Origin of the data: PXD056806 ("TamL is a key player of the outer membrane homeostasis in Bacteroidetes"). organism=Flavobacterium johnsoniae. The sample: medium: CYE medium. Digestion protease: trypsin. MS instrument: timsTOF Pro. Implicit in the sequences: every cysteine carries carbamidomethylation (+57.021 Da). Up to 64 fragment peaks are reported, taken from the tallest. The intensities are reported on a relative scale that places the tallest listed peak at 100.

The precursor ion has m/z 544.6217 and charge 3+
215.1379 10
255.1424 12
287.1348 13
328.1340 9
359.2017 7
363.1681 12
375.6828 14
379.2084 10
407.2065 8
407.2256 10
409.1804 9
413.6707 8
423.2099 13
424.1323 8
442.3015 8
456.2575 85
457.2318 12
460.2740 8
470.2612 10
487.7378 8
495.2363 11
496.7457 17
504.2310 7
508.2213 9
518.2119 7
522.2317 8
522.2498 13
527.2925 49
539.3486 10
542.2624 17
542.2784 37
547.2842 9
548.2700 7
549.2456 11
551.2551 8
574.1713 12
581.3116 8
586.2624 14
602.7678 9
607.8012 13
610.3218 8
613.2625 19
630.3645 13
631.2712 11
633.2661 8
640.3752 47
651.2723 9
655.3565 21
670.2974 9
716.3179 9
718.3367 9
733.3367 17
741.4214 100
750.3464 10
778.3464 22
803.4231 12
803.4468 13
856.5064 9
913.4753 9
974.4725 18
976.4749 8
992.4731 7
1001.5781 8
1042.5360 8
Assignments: 359.2017 y3 +SPR, 456.2575 y4 +P, 527.2925 y5 +A, 640.3752 y6 +I, 741.4214 y7 +T, 1001.5781 y9 +FI, 581.3116 y10++ +C, 631.2712 b5, 778.3464 b6 +F, 992.4731 b8 +IT, 255.1424 y2-NH3, 613.2625 b5-H2O, 974.4725 b8-H2O, 215.1379 a2, 750.3464 a6
What it could be:
* ELLDCFITIAPSPR [99%]
Mods: only the fixed ones
Theoretical neutral mass: 1630.8389 Da
Precursor mass error: +2.7 ppm
Share of listed intensity explained: 43%
Bonds covered: 8 of 13
Protein: Peptide chain release factor 3 (prfC, A0A1M6S857)
Location: 265-278
Taxon: Flavobacterium johnsoniae
Neutral mass: 1630.843 Da